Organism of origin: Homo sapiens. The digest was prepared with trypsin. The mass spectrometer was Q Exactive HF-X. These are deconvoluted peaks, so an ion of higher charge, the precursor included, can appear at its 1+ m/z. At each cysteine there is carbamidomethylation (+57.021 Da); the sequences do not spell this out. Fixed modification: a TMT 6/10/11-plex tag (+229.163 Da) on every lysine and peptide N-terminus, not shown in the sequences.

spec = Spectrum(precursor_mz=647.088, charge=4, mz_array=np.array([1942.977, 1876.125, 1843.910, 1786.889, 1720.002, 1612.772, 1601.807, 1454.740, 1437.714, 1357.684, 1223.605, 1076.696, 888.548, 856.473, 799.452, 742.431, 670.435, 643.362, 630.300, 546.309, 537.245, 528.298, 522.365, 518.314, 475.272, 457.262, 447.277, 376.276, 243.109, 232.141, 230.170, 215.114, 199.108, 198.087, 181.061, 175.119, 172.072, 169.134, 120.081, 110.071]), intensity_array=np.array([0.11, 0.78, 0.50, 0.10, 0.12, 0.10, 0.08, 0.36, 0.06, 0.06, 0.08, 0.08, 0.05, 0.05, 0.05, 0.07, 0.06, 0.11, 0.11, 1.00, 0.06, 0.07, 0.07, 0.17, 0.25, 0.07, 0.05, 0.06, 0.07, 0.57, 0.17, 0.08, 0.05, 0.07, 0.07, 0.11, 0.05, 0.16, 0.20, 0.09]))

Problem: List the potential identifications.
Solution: GSTAPVGGGAFPTIVEREPWDGR - 0.99

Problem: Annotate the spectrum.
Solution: imm. F (120.08); int(GGG) (172.07); y1 (175.12); int(PT) (199.11); y2-NH3 (215.11); cleaved tag (230.17); y2 (232.14); int(GGGA) (243.11); a3 (447.28); b3-H2O (457.26); b3 (475.27); a4 (518.31); b4-H2O (528.30); b4 (546.31); y5 (630.30); b5 (643.36); b6 (742.43); b7 (799.45); b8 (856.47); y11 (1357.68); y12-NH3 (1437.71); y12 (1454.74); y13 (1601.81); y16 (1786.89); y17 (1843.91); y18 (1942.98)

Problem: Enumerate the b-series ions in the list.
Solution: b3, b4, b5, b6, b7 and b8.

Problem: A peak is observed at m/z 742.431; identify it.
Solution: The ion b6 accounts for m/z 742.431: the first 6 residues (GSTAPV), charge 1+.

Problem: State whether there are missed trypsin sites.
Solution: 1, after R17.